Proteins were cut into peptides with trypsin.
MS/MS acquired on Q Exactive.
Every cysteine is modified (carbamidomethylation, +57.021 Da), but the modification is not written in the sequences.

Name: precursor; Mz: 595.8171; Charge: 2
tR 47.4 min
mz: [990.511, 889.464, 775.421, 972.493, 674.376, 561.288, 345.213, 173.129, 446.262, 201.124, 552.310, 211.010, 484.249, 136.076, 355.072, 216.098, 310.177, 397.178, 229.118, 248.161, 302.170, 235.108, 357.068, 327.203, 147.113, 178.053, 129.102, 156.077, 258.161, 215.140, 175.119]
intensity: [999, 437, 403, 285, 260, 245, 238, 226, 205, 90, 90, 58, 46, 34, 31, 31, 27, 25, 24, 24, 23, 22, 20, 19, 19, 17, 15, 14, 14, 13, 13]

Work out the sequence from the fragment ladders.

With a charge of 2+, the precursor at m/z 595.8171 amounts to 1189.620 Da as a neutral molecule.

y fragments, read from the C-terminus, starting with one water and one proton (19.018):
y1 147.113: +128.095 = K
y2 248.161: +101.048 = T
y3 345.213: +97.052 = P
y4 446.262: +101.049 = T
y5 561.288: +115.026 = D
y6 674.376: +113.088 = L/I
y7 775.421: +101.045 = T
y8 889.464: +114.043 = N
y9 990.511: +101.047 = T
Remainder from the last y ion to MH+: 200.12 = perhaps L/I + S, or T + V (order unknown)

b series, read from the N-terminus, beginning at a proton (1.007):
b2 201.124: +200.117 = perhaps L/I + S, or T + V (order unknown)
b3 302.170: +101.046 = T

Sequence with mass gaps: (200.117 Da)TNTLDTPTK. Mass does not tell L from I, so L stands for either.

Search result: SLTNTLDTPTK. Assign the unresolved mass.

200.117 = SL (calculated 200.116)
Whole peptide: calculated 1189.619 Da, measured 1189.620.

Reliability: 99%
Interpreted peaks:
129.102,y1-H2O
147.113,y1
173.129,a2
201.124,b2
215.140,int LT
216.098,int TN
229.118,int LD
248.161,y2
302.170,b3
327.203,y3-H2O
345.213,y3
446.262,y4
561.288,y5
674.376,y6
775.421,y7
889.464,y8
972.493,y9-H2O
990.511,y9